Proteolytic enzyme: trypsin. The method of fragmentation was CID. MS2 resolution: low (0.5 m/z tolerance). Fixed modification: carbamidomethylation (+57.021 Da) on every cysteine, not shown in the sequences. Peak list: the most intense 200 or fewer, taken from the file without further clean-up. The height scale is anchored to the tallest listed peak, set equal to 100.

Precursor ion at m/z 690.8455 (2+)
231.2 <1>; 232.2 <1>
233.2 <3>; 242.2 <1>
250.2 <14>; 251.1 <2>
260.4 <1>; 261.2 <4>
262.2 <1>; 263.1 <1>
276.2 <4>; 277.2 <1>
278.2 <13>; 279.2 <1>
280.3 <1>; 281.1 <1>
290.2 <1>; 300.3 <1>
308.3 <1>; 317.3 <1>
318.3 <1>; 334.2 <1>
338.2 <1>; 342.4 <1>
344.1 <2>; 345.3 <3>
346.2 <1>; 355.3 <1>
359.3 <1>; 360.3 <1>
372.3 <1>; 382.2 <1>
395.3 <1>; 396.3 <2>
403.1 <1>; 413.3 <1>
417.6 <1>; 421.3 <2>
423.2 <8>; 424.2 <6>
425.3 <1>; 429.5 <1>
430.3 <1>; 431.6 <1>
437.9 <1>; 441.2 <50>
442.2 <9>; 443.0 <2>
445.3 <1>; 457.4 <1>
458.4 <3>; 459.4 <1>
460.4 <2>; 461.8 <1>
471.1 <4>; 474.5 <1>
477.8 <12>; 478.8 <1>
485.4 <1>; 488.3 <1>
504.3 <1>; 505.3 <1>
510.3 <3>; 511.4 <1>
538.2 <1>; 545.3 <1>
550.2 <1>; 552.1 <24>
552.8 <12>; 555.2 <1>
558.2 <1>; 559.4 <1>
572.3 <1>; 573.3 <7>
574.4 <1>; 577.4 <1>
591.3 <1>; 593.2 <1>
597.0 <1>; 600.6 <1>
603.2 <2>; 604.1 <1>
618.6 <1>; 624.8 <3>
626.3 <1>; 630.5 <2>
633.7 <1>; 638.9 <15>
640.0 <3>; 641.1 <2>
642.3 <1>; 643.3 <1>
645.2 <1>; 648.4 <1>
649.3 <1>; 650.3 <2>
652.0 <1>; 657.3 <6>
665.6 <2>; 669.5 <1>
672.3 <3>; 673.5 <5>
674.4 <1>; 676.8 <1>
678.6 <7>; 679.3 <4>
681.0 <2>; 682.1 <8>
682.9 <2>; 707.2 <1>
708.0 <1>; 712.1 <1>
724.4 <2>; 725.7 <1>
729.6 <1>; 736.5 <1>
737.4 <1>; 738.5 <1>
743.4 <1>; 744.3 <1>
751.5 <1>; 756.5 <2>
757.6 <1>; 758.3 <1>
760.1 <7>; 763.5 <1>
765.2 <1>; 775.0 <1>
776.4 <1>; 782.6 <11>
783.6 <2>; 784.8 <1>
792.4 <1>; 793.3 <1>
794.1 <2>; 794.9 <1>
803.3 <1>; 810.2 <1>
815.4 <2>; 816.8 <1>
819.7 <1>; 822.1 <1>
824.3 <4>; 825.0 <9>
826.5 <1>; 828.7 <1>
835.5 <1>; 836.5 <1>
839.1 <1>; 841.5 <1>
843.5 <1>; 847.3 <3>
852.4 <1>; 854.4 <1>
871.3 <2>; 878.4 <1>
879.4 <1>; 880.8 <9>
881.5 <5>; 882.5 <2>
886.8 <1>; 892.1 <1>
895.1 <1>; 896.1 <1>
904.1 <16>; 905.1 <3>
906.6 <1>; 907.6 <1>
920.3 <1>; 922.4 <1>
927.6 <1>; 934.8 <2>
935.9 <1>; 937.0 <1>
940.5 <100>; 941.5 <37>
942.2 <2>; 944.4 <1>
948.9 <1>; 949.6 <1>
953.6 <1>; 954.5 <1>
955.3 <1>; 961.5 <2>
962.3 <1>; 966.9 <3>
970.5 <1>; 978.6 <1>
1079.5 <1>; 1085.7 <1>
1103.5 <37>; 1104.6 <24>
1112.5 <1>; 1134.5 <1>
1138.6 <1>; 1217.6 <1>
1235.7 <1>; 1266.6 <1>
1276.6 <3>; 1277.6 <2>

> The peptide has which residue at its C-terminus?
Lysine [K].

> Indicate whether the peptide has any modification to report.
No.

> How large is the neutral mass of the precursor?
It comes to 1379.676 Da, via (m/z − 1.00728) × 2.

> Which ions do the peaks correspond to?
y(3) at 423.2 | y(4) at 510.3 | y(5) at 657.3 | y(8) at 940.5 | y(9) at 1103.5 | y(9) 2+ at 552.1 | b(2) at 278.2 | b(3) at 441.2 | b(6) at 724.4 | b(7) at 871.3 | y(10)-H2O 2+ at 624.8 | b(2)-NH3 at 261.2 | a(2) at 250.2 | b(3) M+1 at 442.2 | y(4) M+1 at 511.4 | y(8) M+1 at 941.5 | y(9) M+1 at 1104.6

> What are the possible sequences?
NYYPSVFSYIK, 99%

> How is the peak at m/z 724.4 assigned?
m/z 724.4 is due to b(6), that is, the first 6 residues (NYYPSV), charge 1+.

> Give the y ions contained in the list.
y3, y4, y5, y8 and y9.

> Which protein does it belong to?
Mitochondrial carrier-like protein 2 (A0A8W8J9Q1), residues 48 to 58; it is shared, with other genes numbering 1.